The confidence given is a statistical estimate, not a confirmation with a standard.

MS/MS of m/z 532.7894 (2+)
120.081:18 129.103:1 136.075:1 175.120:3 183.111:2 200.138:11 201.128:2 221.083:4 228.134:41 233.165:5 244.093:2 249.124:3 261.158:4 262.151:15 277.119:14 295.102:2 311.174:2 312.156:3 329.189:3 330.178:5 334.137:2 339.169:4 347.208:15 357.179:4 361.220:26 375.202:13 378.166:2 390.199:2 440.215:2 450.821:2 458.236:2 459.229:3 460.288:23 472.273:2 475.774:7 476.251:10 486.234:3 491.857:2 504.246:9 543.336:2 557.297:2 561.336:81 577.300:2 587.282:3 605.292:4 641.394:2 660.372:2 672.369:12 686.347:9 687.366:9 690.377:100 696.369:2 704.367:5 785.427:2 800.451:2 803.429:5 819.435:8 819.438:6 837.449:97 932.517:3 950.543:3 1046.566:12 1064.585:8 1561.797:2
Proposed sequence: GGLFETVVSR (confident, 99%)
PTMs: none
Elemental formula: C47H77N13O15
Precursor mass error: -1.8 ppm
Explained intensity: 85%
Bonds covered: 8 of 9
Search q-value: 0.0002
Observed mass: 1063.564 Da
Peak identities: {"120.081": "immonium F", "175.120": "y1", "200.138": "a3", "228.134": "b3", "233.165": "int LF-CO", "249.124": "int FE-CO", "261.158": "int LF", "262.151": "y2", "277.119": "int FE", "347.208": "a4", "361.220": "y3", "375.202": "b4", "378.166": "int FET", "460.288": "y4", "475.774": "y8^2+", "476.251": "a5", "486.234": "b5-H2O", "504.246": "b5", "561.336": "y5", "577.300": "a6", "587.282": "b6-H2O", "605.292": "b6", "672.369": "y6-H2O", "686.347": "b7-H2O", "690.377": "y6", "704.367": "b7", "785.427": "b8-H2O", "803.429": "b8", "819.435": "y7-H2O", "837.449": "y7", "932.517": "y8-H2O"}

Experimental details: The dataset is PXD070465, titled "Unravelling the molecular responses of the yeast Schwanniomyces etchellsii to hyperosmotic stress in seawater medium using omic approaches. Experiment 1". Conditions of this sample: organism: Schwanniomyces etchellsii; strain: CECT 11406; material: yeast cells. The proteins underwent trypsin digestion. Spectra were acquired on TripleTOF 6600+.